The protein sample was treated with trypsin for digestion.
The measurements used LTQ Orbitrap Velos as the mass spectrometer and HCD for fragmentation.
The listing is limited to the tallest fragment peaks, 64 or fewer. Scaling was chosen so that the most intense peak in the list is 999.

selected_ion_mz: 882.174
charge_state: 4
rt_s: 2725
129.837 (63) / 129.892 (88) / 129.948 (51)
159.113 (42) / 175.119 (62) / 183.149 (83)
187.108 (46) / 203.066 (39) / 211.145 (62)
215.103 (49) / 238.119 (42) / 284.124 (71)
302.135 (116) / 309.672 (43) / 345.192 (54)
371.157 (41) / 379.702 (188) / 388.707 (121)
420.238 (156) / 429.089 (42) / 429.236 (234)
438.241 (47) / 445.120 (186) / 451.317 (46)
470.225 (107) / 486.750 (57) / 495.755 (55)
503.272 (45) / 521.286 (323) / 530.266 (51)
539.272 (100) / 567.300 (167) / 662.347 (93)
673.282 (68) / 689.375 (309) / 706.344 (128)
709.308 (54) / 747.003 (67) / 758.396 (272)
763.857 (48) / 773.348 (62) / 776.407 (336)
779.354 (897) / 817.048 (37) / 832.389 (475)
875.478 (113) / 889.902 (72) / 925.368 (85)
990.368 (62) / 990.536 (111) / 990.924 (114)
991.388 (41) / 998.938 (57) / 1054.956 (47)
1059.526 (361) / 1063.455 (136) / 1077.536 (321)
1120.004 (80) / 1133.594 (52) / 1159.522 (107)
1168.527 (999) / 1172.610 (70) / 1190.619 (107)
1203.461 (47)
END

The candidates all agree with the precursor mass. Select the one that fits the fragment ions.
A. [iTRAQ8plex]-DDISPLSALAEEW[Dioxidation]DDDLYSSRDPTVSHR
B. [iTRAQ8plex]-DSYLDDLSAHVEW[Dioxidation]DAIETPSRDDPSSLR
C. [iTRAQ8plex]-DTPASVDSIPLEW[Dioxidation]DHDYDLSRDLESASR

Candidate C.

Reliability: strong, 90%
Annotation: 1168.527 -> y19 2+, 779.354 -> y19 3+, 832.389 -> y14 2+, 1059.526 -> b8-H2O, 776.407 -> b5, 521.286 -> b2, 1077.536 -> b8, 689.375 -> b4, 758.396 -> b5-H2O, 567.300 -> y10 2+, 420.238 -> b1, 1063.455 -> y17 2+, 706.344 -> y12 2+, 302.135 -> int. SVD, 875.478 -> b6, 1159.522 -> y19-H2O 2+, 470.225 -> int. PASVD, 1190.619 -> b9, 662.347 -> y6, 183.149 -> int. IP-CO, 1120.004 -> y18 2+, 889.902 -> y15 2+, 284.124 -> int. SVD-H2O, 1172.610 -> b9-H2O, 673.282 -> int. PLEW[Dioxidation]D, 747.003 -> y18 3+, 175.119 -> y1, 211.145 -> int. IP, 998.938 -> y16 2+, 709.308 -> y17 3+, 1133.594 -> y10, 215.103 -> int. VD, 763.857 -> y13 2+, 187.108 -> int. SV, 503.272 -> b2-H2O, 159.113 -> int. SV-CO, 203.066 -> int. DS, 817.048 -> y20 3+